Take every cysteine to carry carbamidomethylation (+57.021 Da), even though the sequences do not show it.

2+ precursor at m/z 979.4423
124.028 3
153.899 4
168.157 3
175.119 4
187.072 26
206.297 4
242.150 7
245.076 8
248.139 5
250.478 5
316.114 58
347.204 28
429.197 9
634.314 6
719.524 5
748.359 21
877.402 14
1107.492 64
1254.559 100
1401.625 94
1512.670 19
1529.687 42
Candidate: ADEIQFFETENATDATR [confident, 99%]
Mods: none
Precursor mass error: -0.0 ppm
Matched intensity: 95%
Bonds covered: 11 of 16
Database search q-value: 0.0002
From protein: THO complex subunit 1 (LOC113497534, A0A7E5VXS5)
Residues: 633-649
Stretches of unproven order: A1-D2, E8-T9, A12-D14, A15-T16
Annotated peaks: 175.119 y1, 187.072 b2, 242.150 internal IQ, 245.076 internal DE, 316.114 b3, 347.204 y3, 429.197 b4, 634.314 y6, 748.359 y7, 877.402 y8, 1107.492 y10, 1254.559 y11, 1401.625 y12, 1512.670 y13-NH3, 1529.687 y13

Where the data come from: The study covers Spodoptera frugiperda and Trichoplusia ni. The digestion used trypsin. Fragment m/z values are singly charged equivalents where a charge could be assigned, and as recorded otherwise.